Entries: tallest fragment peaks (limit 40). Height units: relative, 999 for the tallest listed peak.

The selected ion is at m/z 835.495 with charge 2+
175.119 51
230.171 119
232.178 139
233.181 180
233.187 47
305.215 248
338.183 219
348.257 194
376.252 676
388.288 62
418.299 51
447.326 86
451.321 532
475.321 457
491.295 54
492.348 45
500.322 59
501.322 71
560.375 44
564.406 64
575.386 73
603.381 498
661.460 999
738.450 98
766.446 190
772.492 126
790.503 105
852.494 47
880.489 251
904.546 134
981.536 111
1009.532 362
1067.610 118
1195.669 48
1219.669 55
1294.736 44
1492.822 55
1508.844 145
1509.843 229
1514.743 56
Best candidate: (tmtpro)-AVQYNEPLK(tmtpro)
ID confidence: near certain, 99%
Runners-up: -
Formula: C64[13C]14H126N14[15N]4O21; Calculated mass: 1668.9696 Da; Matched intensity: 77%; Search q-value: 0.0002; Protein's organism: Mus musculus; Order taken from the database: none
Ions assigned: 451.321 y1 | 564.406 y2 | 661.460 y3 | 790.503 y4 | 904.546 y5 | 1067.610 y6 | 1195.669 y7 | 1294.736 y8 | 376.252 b1 | 475.321 b2 | 603.381 b3 | 766.446 b4 | 880.489 b5 | 1009.532 b6 | 1219.669 b8 | 772.492 y4-H2O | 348.257 a1 | 447.326 a2 | 575.386 a3 | 738.450 a4 | 852.494 a5 | 981.536 a6 | 305.215 tag ion

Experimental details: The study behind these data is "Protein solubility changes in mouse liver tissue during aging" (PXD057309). Biological source: Mus musculus. Recorded for this sample: run type: fraction series; material: liver; fraction: 40. The protein sample was treated with trypsin for digestion. Which instrument and fragmentation? Orbitrap Exploris 480 and HCD.